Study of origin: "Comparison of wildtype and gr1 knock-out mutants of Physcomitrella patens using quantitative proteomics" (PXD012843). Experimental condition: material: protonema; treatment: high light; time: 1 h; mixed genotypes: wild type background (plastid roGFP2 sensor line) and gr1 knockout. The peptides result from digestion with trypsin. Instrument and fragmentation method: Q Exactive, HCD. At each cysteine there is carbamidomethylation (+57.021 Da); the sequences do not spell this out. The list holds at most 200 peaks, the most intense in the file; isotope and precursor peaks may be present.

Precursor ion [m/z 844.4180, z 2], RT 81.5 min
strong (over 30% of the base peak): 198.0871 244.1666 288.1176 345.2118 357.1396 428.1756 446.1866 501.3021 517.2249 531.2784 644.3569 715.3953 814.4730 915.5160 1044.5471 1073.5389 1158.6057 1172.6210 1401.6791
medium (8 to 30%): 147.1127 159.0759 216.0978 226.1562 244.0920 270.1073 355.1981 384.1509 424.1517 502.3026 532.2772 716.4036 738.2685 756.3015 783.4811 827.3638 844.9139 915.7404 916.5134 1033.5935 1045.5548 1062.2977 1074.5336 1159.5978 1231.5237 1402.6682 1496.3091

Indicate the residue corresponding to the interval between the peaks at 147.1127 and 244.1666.
They sit 97.0539 apart, and that matches proline (P) (residue mass 97.0528).

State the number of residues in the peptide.
17 amino acid residues.

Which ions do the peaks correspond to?
147.1127 y(1) +K | 244.1666 y(2) +P | 345.2118 y(3) +T | 531.2784 y(5) +GE | 644.3569 y(6) +I | 715.3953 y(7) +A | 814.4730 y(8) +V | 915.5160 y(9) +T | 1044.5471 y(10) +E | 1158.6057 y(11) +N | 1401.6791 y(13) +DQ | 216.0978 b(3) +AGS | 226.1562 y(2)-H2O | 198.0871 b(3)-H2O | 384.1509 b(5)-H2O | 159.0759 internal SA | 244.0920 internal DQ | 270.1073 internal GET-H2O | 288.1176 internal GET | 532.2772 y(5) 13C | 716.4036 y(7) 13C | 916.5134 y(9) 13C | 1045.5548 y(10) 13C

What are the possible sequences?
#1 AGSADQNETVAIGETPK	0.90

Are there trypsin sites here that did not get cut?
Count: 0.

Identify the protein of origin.
Uncharacterized protein (LOC112282695, A0A2K1KIX7), residues 69 to 85.